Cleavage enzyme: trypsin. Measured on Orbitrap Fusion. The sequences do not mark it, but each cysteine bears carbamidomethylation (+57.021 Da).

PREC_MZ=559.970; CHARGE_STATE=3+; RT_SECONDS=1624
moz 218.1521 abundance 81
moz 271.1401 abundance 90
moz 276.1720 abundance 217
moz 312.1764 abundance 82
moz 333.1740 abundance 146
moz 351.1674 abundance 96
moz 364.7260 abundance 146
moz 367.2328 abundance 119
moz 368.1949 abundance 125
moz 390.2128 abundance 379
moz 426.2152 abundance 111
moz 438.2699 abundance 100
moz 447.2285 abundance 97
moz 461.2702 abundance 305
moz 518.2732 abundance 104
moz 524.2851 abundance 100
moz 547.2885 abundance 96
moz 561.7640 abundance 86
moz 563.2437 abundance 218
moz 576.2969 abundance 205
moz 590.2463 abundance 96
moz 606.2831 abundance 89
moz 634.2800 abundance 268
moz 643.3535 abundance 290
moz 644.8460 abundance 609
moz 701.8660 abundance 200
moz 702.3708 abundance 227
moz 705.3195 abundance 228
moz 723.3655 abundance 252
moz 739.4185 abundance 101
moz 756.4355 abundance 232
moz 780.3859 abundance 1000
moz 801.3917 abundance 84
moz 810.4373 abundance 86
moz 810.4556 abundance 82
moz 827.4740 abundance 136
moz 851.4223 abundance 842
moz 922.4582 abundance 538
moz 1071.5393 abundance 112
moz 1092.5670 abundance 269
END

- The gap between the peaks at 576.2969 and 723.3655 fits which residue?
  Here the gap is 147.0686, a match for phenylalanine (F) with its residue mass of 147.0684.

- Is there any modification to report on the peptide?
  None.

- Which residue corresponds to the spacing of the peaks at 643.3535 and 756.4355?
  The residue mass of leucine or isoleucine (L/I) is 113.0841, which matches the gap of 113.0820.

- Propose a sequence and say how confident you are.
  FKNPVGLAAGFDKDAK
Estimated confidence: 99%

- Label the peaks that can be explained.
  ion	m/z
y_7	780.3859
y_8	851.4223
y_13^2	644.8460
y_9	922.4582
b_3	390.2128
y_4	461.2702
b_6	643.3535
y_11	1092.5670
y_6	723.3655
b_7	756.4355
y_14^2 isotope	702.3708
b_2	276.1720
y_5	576.2969
y_14^2	701.8660
y_3	333.1740
b_8	827.4740
PVGL internal	367.2328
y_8^2	426.2152
y_10^2	518.2732
b_7-NH3	739.4185
PVGLA internal	438.2699
b_8-NH3	810.4556
y_2	218.1521

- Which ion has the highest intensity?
  The m/z 780.3859 peak is y_7, meaning the last 7 residues (GFDKDAK), charge 1+.

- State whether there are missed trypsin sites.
  The number of missed sites is 2: after K2 and K13.

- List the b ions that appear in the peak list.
  b2, b3, b6, b7 and b8.

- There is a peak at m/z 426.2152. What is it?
  What appears at m/z 426.2152 is y_8^2, namely the last 8 residues (AGFDKDAK), charge 2+.